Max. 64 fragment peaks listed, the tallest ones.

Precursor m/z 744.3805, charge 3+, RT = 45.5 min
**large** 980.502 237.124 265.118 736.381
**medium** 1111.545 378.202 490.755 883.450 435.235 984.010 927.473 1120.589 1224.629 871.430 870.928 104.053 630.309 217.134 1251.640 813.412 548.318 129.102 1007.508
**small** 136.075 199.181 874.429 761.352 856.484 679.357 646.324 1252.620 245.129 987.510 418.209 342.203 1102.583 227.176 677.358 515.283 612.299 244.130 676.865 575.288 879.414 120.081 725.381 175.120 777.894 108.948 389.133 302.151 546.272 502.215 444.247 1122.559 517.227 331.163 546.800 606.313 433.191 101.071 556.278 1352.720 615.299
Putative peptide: TYLLDASDKLMPFGMLPYR
P(correct): 99%
Explained intensity: 87%; Bond coverage: 15 of 18; Source protein: DUF3857 domain-containing protein (Celly_2268, F0RG97); Precursor neutral mass: 2230.120 Da; Stretches of unproven order: T1-Y2, S7-D8, P17-Y18
Fragment ions: M immonium 104.05; F immonium 120.08; Y immonium 136.08; y1+ 175.12; int LL-CO 199.18; int PF-CO 217.13; int LL 227.18; a2+ 237.12; int DK 244.13; int PF 245.13; b2+ 265.12; int PFG 302.15; int SDK 331.16; int LLD 342.20; b3+ 378.20; int DASD 389.13; y3-NH3+ 418.21; int MPFG 433.19; y3+ 435.24; int SDKL 444.25; y8++ 490.76; int PFGML 546.27; y4+ 548.32; y9++ 556.28; b5+ 606.31; y11++ 676.87; y5+ 679.36; y6+ 736.38; y13++ 777.89; y14++ 813.41; y15++ 870.93; y15++ M+1 871.43; b8+ 879.41; y7+ 883.45; y16++ 927.47; y8+ 980.50; y17++ 984.01; b9+ 1007.51; b10-H2O+ 1102.58; y9+ 1111.55; b10+ 1120.59; y10+ 1224.63; b11+ 1251.64; y11+ 1352.72

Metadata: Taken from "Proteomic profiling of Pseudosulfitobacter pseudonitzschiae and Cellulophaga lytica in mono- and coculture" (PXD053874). Species in the dataset: Cellulophaga lytica and Pseudosulfitobacter pseudonitzschiae. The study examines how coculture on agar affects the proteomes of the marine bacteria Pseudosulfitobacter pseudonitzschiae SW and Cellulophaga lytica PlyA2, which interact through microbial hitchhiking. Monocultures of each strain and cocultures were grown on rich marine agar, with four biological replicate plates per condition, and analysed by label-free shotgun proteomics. Experimental condition: material: cells from agar colonies; medium: RMAR agar (1.2% agar). Protein digestion was performed with trypsin. MS2 spectra: HCD, acquired on Orbitrap Exploris 480.